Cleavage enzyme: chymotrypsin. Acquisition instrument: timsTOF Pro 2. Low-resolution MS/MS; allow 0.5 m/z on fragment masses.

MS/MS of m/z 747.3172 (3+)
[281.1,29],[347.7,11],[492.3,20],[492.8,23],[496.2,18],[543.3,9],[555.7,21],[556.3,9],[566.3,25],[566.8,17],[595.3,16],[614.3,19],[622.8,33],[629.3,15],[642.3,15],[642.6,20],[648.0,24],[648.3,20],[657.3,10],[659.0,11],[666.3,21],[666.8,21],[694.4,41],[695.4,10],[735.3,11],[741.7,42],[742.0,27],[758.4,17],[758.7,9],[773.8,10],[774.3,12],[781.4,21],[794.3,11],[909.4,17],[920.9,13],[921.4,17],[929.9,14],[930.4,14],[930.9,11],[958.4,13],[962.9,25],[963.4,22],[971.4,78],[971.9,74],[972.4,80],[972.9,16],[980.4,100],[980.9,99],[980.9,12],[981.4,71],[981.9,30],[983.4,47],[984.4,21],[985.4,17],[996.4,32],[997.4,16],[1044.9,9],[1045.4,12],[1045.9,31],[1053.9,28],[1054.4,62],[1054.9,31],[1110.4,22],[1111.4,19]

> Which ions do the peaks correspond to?
281.1 is y2 +FD; 556.3 is y5 +SST; 794.3 is y7 +TH; 909.4 is y8 +D; 996.4 is y9 +S; 1110.4 is y10 +N; 555.7 is y10^2; 629.3 is y11^2 +F; 773.8 is y14^2 +SSD; 496.2 is b4; 595.3 is b5 +V; 694.4 is b6 +V; 781.4 is b7 +S; 983.4 is b9 +SD; 492.3 is b9^2; 622.8 is b11^2 +FN; 929.9 is b17^2; 980.4 is b18^2 +T; 1054.4 is b19^2 +F; 657.3 is b12-H2O^2; 920.9 is b17-H2O^2; 971.4 is b18-H2O^2; 1044.9 is b19-H2O^2; 666.3 is b12^2 or a6; 741.7 is p-H2O^3; 695.4 is b6 iso1; 984.4 is b9 iso1; 997.4 is y9 iso1; 1111.4 is y10 iso1

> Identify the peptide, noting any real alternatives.
TEHQVVSSDFNSDTHSSTFD (99%)